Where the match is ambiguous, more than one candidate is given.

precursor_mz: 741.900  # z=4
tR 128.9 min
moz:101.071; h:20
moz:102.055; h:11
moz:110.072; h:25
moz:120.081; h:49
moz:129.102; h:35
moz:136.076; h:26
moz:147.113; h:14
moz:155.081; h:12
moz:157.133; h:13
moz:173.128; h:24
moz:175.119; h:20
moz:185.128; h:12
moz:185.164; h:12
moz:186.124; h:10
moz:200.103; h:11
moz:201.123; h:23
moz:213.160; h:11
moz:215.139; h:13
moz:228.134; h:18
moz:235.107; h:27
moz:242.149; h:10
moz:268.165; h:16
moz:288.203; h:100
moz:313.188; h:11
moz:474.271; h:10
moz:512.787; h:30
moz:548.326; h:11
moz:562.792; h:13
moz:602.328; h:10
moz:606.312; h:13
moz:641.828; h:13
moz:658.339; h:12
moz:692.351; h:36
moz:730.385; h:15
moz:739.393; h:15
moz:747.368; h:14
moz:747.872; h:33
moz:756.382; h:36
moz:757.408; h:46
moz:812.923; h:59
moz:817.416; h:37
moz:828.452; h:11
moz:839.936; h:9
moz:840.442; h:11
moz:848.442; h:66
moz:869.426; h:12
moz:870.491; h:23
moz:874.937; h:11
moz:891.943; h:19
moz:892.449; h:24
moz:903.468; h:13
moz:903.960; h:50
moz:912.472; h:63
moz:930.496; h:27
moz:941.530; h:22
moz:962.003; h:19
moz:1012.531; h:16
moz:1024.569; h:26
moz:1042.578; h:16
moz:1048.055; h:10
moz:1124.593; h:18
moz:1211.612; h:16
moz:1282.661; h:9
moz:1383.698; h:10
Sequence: LGKEETVLATVQALQTASH[Carbamidomethyl]LSQQADLR
Probability: 0.90
Close rivals: none
Chemical formula: C126H214N38O44; Calculated mass: 2963.5676 Da; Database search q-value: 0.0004; Source protein: Dolichyl-diphosphooligosaccharide--protein glycosyltransferase subunit 2 (Rpn2, Q9DBG6); Protein's organism: Mus musculus; Measured neutral mass: 2963.571 Da
Peak labels:
m/z 101.071: imm. Q
m/z 102.055: imm. E
m/z 110.072: imm. H
m/z 157.133: int(LA-CO)
m/z 173.128: int(TV-CO)
m/z 175.119: y1
m/z 185.128: int(LA)
m/z 185.164: int(VL-CO)
m/z 186.124: int(GK)
m/z 200.103: int(QA)
m/z 201.123: int(TV)
m/z 213.160: int(VL)
m/z 228.134: int(VQ)
m/z 242.149: int(LQ)
m/z 288.203: y2
m/z 313.188: int(QAL)
m/z 474.271: y4
m/z 512.787: b10-H2O 2+
m/z 562.792: y9 2+
m/z 602.328: y5
m/z 606.312: y10 2+
m/z 641.828: y11 2+
m/z 658.339: b6
m/z 692.351: y12 2+
m/z 730.385: y6
m/z 739.393: b7-H2O
m/z 747.872: y13-NH3 2+
m/z 756.382: y13 2+
m/z 757.408: b7
m/z 812.923: y14 2+
m/z 817.416: y7
m/z 839.936: y15-NH3 2+
m/z 840.442: y15-NH3 2+ iso1
m/z 848.442: y15 2+
m/z 870.491: b8
m/z 903.468: y16-H2O 2+
m/z 903.960: y16-NH3 2+
m/z 912.472: y16 2+
m/z 930.496: y8
m/z 941.530: b9
m/z 962.003: y17 2+
m/z 1012.531: y18 2+
m/z 1024.569: b10-H2O
m/z 1042.578: b10
m/z 1048.055: y19 2+
m/z 1211.612: y10
m/z 1282.661: y11
m/z 1383.698: y12

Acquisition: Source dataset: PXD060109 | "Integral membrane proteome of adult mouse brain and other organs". Organism of origin: Mus musculus. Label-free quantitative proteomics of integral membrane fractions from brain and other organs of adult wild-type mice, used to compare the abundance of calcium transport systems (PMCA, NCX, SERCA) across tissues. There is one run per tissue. For digestion, trypsin was used.